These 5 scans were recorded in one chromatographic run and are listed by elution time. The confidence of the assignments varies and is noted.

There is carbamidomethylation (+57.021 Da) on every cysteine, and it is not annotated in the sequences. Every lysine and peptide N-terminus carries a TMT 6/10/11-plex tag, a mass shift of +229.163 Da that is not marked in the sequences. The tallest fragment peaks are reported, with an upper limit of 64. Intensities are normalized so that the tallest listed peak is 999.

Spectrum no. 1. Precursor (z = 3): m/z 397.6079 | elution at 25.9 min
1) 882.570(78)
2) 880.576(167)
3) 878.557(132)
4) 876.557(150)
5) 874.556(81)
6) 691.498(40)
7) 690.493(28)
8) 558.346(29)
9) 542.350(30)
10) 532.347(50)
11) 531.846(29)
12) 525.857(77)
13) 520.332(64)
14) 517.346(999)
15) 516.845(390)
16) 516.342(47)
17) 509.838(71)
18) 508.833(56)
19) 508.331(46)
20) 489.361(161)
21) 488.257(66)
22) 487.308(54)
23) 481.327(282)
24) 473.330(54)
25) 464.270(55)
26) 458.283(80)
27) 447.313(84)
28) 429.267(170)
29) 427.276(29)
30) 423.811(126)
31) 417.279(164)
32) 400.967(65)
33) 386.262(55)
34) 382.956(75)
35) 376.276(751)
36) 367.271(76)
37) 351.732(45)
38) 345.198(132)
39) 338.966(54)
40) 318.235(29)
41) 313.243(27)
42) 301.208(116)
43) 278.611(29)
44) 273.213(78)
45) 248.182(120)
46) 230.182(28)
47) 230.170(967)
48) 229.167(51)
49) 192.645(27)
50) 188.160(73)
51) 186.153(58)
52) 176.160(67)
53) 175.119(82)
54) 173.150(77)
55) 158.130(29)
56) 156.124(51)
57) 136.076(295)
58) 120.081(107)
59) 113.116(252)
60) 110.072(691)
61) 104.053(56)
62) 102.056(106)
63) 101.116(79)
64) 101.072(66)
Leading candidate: unidentified

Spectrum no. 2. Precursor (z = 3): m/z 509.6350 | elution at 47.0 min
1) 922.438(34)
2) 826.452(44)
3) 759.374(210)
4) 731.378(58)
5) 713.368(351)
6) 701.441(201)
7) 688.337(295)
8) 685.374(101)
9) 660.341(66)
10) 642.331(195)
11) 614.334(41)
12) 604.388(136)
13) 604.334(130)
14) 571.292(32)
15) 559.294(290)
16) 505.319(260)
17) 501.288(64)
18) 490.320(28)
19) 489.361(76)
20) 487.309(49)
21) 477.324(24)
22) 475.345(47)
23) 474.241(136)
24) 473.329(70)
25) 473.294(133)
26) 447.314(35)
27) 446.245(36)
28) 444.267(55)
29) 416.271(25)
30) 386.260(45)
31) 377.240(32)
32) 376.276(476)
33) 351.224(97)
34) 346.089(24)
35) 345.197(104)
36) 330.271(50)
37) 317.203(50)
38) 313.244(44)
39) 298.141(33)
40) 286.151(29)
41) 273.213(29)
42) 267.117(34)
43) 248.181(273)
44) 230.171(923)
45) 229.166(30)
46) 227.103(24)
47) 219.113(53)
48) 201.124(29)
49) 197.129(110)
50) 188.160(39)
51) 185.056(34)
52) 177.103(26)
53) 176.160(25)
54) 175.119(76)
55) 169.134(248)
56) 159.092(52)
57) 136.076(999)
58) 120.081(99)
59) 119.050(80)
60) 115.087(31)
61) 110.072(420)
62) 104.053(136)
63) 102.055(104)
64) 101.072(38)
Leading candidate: DEPAAIPVEK (almost certain)
Annotated peaks: Imm-E at 102.055, cleaved tag at 230.171, EPA internal at 298.141, a1 at 317.203, b1 at 345.197, y4 2+ at 351.224, y1 at 376.276, a2 at 446.245, b2 at 474.241, y2-H2O at 487.309, y2 at 505.319, b3 at 571.292, y3 at 604.388, a4 at 614.334, b4 at 642.331, a5 at 685.374, y4 at 701.441, b5 at 713.368, b6 at 826.452

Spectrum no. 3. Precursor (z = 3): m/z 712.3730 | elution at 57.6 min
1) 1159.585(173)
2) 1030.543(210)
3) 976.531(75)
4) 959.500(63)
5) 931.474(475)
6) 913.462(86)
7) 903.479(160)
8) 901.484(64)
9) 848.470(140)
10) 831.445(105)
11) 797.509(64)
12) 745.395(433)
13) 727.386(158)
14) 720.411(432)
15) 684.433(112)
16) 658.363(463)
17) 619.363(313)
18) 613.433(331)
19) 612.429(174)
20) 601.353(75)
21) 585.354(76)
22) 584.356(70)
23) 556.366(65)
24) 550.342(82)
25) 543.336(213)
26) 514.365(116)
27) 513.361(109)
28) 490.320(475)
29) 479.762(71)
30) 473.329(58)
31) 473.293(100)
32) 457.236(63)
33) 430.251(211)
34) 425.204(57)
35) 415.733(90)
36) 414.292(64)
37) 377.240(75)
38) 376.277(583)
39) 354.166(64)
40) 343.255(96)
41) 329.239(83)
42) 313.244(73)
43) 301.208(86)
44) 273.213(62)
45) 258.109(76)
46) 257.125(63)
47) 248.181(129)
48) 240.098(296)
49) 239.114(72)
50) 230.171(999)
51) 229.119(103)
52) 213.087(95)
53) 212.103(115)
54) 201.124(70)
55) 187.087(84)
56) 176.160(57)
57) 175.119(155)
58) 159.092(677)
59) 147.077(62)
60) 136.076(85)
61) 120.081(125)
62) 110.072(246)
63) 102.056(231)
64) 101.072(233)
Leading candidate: no reliable match

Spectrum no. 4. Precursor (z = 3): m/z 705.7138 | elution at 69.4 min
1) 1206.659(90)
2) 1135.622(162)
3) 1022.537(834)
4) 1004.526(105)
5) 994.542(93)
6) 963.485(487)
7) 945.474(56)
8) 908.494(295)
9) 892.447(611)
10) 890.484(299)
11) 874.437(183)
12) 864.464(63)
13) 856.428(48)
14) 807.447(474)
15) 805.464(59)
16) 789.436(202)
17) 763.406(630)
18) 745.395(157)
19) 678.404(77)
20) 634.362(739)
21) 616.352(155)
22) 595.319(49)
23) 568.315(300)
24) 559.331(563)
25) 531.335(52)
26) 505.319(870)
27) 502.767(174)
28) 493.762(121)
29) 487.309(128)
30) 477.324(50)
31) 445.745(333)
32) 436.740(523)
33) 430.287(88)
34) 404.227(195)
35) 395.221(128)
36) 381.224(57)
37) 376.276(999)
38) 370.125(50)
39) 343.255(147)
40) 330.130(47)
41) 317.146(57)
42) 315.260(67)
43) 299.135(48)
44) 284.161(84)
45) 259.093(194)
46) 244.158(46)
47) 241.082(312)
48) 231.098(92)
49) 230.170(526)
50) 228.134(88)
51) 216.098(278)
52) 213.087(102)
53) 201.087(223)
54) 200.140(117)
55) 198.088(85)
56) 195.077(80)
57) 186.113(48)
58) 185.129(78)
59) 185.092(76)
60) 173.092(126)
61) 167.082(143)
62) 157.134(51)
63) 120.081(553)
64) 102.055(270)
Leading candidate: none found

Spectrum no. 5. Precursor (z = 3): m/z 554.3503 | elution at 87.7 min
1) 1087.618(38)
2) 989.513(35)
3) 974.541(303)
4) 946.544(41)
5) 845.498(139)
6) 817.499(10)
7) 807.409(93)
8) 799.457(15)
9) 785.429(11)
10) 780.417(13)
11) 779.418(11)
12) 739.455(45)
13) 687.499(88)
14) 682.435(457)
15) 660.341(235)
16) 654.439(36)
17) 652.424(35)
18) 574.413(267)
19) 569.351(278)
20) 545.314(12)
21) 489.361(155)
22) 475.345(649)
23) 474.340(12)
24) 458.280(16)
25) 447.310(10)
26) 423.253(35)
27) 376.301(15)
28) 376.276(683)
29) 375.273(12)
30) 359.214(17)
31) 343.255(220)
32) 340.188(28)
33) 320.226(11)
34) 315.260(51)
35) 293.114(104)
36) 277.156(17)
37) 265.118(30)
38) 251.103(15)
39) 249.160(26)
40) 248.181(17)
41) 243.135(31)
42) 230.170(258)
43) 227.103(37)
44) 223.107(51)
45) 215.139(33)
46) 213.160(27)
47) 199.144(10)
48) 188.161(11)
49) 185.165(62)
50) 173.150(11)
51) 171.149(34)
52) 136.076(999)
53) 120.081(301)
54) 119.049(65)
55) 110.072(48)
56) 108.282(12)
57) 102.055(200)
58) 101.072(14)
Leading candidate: not identified
A peptide near this m/z would explain some peaks: EVSDFLSYLK (3+), giving y1 at 376.276, b2 at 458.280, y2 at 489.361, b3 at 545.314, y3 at 652.424, b4 at 660.341, y4 at 739.455, b5 at 807.409

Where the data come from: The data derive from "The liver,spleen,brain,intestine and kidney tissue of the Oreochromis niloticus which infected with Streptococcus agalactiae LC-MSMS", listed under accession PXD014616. Source organism: Oreochromis niloticus niloticus. Protease for the digest: trypsin. Instrument: Q Exactive (fragmentation by HCD).